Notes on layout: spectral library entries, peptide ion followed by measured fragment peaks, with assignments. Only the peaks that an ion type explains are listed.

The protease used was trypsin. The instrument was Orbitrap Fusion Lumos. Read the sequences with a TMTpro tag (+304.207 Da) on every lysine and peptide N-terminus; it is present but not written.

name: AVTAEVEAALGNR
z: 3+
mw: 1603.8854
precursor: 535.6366
mz: [175.118,329.155,346.182,376.251,459.266,475.319,530.303,558.355,576.367,601.339,629.392,647.404,730.382,748.452,776.446,829.453,875.517]
intensity: [9,10,39,20,29,24,37,20,35,43,8,47,41,9,100,12,10]
assignment: ["y1","y3-17","y3","b1","y4","b2","y5","b3-18","b3","y6","b4-18","b4","y7","a5","b5","y8","b6"]
How sure: 99%

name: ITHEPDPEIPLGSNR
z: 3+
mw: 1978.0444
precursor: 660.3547
mz: [110.071,213.086,227.102,239.113,319.700,328.705,340.186,342.128,393.227,418.297,433.214,439.181,441.753,490.259,491.769,499.266,501.334,519.345,546.298,547.793,612.315,626.323,628.409,643.350,656.404,756.435,785.446,885.477,965.504,982.529,997.524,1097.560,1194.608]
intensity: [23,11,26,3,12,37,11,5,40,21,8,12,6,6,5,25,13,49,8,3,15,10,9,100,21,20,31,7,4,82,7,5,15]
assignment: ["immonium H","internal PD","internal EP","internal TH","b3-18^2+","b3^2+","internal PEI","internal EPD","b4^2+","b1","y4","internal EPDP","b5^2+","b6-18^2+","y9^2+","b6^2+","b2-18","b2","y5","b7^2+","b8^2+","y6-17","a3","y6","b3","y7","b4","y8","y9-17","y9","b6","y10","y11"]
How sure: 99%

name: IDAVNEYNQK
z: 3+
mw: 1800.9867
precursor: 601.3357
mz: [136.075,216.098,226.081,244.092,305.212,418.299,451.319,533.324,562.348,579.377,604.360,675.435,676.392,693.417,703.429,817.472,839.458,856.486,918.520,946.513]
intensity: [37,4,11,11,14,15,60,46,14,24,100,12,17,30,63,33,9,7,7,31]
assignment: ["immonium Y","internal NE-28","internal NE-18","internal NE","intact tag","b1","y1","b2","y2-17","y2","b3","a4","y3-17","y3","b4","b5","y4-17","y4","a6","b6"]
How sure: 99%

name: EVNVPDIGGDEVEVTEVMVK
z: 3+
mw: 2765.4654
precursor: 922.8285
mz: [213.086,229.118,231.097,245.076,312.155,326.170,330.165,359.119,434.256,451.319,533.324,550.387,555.239,647.367,681.427,718.440,746.435,780.495,909.537,958.514,1010.585,1071.598,1109.653,1128.620,1185.644,1238.694,1300.668,1429.709,1528.779]
intensity: [5,5,3,3,5,3,4,6,6,46,7,34,13,24,35,10,100,19,8,19,12,23,4,7,3,4,5,7,4]
assignment: ["internal PD","internal DI","internal TE","internal DE","internal VPD","internal PDI","internal EVT","internal GGDE","b1","y1","b2","y2","internal PDIGGD","b3","y3","a4","b4","y4","y5","b6","y6","b7","y7","b8","b9","y8","b10","b11","b12"]
How sure: 99%

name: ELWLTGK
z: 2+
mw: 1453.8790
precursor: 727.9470
mz: [305.214,434.256,451.319,508.342,547.341,609.389,722.472,733.421,846.505,908.551,1021.636]
intensity: [14,21,100,12,17,21,16,20,17,10,9]
assignment: ["intact tag","b1","y1","y2","b2","y3","y4","b3","b4","y5","y6"]
How sure: 99%

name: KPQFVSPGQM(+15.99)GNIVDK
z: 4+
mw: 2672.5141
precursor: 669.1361
mz: [283.139,305.214,319.107,369.262,430.175,451.319,481.817,555.352,566.346,604.885,639.398,648.401,665.415,725.440,737.514,778.497,789.469,948.522,949.022,949.560,1208.764,1295.799]
intensity: [9,9,4,21,5,34,12,29,70,58,19,100,64,17,15,9,27,3,6,3,4,5]
assignment: ["internal PGQ","intact tag","internal M(+15.99)GN","b1^2+","internal PGQM(+15.99)","y1","b3^2+","b4^2+","y2","b5^2+","b6-18^2+","b6^2+","y3","b8^2+","b1","y4","b9^2+","b12^2+","b12^2+ isotope","y6","b5","b6"]
How sure: 99%